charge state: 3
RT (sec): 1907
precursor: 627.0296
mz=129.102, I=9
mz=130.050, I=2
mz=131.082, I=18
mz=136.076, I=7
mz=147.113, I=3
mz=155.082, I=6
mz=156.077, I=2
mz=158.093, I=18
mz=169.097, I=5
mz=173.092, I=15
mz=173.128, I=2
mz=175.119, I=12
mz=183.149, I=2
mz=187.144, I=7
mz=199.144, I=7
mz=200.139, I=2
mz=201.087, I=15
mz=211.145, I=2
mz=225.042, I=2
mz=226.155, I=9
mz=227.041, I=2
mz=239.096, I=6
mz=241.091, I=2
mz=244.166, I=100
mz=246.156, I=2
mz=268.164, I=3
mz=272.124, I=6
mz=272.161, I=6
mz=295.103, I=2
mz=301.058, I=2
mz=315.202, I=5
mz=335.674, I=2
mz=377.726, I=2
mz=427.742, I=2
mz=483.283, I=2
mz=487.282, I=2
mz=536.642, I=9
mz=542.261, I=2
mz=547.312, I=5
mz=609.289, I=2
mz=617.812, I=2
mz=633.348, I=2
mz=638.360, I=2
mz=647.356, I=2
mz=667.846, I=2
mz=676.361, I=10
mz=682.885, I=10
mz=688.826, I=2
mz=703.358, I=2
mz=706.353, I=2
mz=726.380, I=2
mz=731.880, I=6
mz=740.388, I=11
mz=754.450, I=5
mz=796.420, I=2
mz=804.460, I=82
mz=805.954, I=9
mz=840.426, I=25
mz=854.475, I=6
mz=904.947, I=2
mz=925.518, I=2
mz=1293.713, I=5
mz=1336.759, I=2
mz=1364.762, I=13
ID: [+57.0215]-TIPITREEKPAVTAAPK
Posterior probability: 35%
Marked peaks:
y1-H2O 129.102
a1 131.082
y1 147.113
int TA-H2O 155.082
int PA 169.097
int TA 173.092
int IP-CO 183.149
int IP 211.145
y2-H2O 226.155
y2 244.166
int PAV 268.164
b2 272.161
y3 315.202
y8++ 377.726
y5 487.282
y15+++ 536.642
b11-H2O++ 638.360
b11++ 647.356
int PITREE 726.380
y8 754.450
y15++ 804.460
b11 1293.713

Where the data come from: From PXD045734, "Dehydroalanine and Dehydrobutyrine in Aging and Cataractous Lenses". The sample was prepared from Homo sapiens. Conditions of this sample: material: lens fiber cells; extract: urea-insoluble fraction; lens region: inner nucleus. Enzymatic digestion was performed using trypsin. Setup: Q Exactive, HCD.